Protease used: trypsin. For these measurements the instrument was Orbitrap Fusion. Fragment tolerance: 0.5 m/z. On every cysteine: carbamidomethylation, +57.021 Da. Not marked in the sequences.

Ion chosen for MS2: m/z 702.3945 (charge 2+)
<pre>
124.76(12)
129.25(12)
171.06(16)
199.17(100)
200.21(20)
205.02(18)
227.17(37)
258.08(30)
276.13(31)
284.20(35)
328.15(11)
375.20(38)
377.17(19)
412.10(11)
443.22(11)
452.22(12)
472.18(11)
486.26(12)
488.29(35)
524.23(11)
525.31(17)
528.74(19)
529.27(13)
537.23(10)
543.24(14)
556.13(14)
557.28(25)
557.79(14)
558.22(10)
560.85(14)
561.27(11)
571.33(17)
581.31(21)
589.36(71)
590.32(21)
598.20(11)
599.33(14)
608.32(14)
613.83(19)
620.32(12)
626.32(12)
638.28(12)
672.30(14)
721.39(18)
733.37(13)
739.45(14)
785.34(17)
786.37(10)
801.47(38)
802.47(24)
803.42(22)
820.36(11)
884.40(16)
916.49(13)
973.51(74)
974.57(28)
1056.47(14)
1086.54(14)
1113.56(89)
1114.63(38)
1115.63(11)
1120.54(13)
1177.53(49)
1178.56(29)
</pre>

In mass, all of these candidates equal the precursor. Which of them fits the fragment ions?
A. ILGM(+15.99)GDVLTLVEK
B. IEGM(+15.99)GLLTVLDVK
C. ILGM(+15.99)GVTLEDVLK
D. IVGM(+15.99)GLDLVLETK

Best fit: A
Looking at matched b and y ions, we get 12 for A, 1 for B, 10 for C and 2 for D.

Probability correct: 99%
Peak labels:
199.17,a2
973.51,y9
589.36,y5
1177.53,y11
375.20,y3
801.47,y7
227.17,b2
284.20,b3
488.29,y4
276.13,y2
258.08,y2-H2O
1178.56,y11 iso1
974.57,y9 iso1
802.47,y7 iso1
590.32,y5 iso1
571.33,y5-H2O
560.85,y10++
916.49,y8 or b9
1120.54,y10